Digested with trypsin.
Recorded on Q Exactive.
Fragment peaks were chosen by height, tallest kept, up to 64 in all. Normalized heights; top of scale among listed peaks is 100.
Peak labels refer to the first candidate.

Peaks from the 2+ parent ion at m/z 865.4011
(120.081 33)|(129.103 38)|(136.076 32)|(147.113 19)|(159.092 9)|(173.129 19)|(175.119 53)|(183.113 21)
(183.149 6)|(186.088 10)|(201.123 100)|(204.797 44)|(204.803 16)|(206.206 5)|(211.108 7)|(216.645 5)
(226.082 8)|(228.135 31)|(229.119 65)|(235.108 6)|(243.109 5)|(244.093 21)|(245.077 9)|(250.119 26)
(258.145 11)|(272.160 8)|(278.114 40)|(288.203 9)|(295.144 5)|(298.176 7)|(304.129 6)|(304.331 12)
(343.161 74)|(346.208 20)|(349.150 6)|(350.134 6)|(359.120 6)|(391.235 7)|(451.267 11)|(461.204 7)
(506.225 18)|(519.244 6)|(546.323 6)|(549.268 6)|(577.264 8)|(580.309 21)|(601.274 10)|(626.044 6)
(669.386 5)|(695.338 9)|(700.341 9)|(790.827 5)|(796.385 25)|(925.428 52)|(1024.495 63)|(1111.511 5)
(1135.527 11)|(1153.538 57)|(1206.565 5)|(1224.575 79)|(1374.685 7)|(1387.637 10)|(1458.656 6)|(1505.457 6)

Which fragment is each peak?
136.076 Y immonium; 175.119 y1+; 201.123 a2+; 211.108 b2-H2O+; 228.135 internal LN; 229.119 b2+; 235.108 internal YA; 245.077 internal DE; 250.119 internal NY-CO; 278.114 internal NY; 288.203 y2+; 343.161 b3+; 349.150 internal NYA; 451.267 y3+; 506.225 b4+; 549.268 a5+; 577.264 b5+; 580.309 y4+; 695.338 y5+; 796.385 y6+; 925.428 y7+; 1024.495 y8+; 1135.527 y9-H2O+; 1153.538 y9+; 1206.565 y10-H2O+; 1224.575 y10+; 1387.637 y11+

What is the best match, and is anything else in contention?
1. DLNYAEVETDEYLR, confident

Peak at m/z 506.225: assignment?
The signal at m/z 506.225 is annotated b4+: the first 4 residues (DLNY), charge 1+.